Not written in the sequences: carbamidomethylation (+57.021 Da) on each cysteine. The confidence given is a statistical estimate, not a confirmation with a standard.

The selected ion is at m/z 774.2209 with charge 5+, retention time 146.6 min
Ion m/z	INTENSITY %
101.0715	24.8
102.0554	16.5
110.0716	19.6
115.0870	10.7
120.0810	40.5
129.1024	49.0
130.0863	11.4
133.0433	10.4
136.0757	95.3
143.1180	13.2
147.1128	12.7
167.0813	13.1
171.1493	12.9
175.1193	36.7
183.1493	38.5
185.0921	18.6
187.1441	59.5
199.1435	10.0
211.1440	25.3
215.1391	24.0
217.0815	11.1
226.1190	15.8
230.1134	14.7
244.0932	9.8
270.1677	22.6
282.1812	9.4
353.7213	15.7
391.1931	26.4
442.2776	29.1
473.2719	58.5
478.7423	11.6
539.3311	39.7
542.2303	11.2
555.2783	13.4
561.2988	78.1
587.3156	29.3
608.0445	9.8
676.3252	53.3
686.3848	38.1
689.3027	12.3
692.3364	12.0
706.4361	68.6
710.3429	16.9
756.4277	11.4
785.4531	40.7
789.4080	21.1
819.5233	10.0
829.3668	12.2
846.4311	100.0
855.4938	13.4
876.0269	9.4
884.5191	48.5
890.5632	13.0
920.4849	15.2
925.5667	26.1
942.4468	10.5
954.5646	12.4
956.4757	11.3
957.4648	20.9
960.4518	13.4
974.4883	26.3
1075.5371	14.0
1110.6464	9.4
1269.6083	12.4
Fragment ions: 846.4311 (y(8)), 561.2988 (y(5)), 187.1441 (a(2)), 676.3252 (y(6)), 175.1193 (y(1)), 391.1931 (y(3)), 974.4883 (y(9)), 925.5667 (b(18)^2), 101.0715 (immonium Q), 215.1391 (b(2)), 789.4080 (y(7)), 957.4648 (y(9)-NH3), 102.0554 (immonium E), 230.1134 (internal AGT), 1075.5371 (y(10)), 855.4938 (b(8)), 555.2783 (internal PLAGTD), 954.5646 (b(9)), 478.7423 (y(9)-H2O^2), 756.4277 (b(7)), 956.4757 (y(9)-H2O), 876.0269 (b(17)^2), 282.1812 (internal PLA)
Candidate: TIQDKGIVVGIKVDKGVVPLAGTDGETTTQGLDGLSER
Probability correct: 90%
Molecular formula: C166H284N46O59
Explained intensity: 40%
Bonds covered: 14 of 37
Precursor neutral mass: 3866.068 Da

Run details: Source species: Homo sapiens. Conditions of this sample: material: peripheral blood mononuclear cells; treatment: inflammatory stimulation; extract: cytoplasmic protein fraction; method: Q Exactive, shotgun LC-MS/MS. Digestion of the proteins employed trypsin. Tandem mass spectra were obtained by HCD.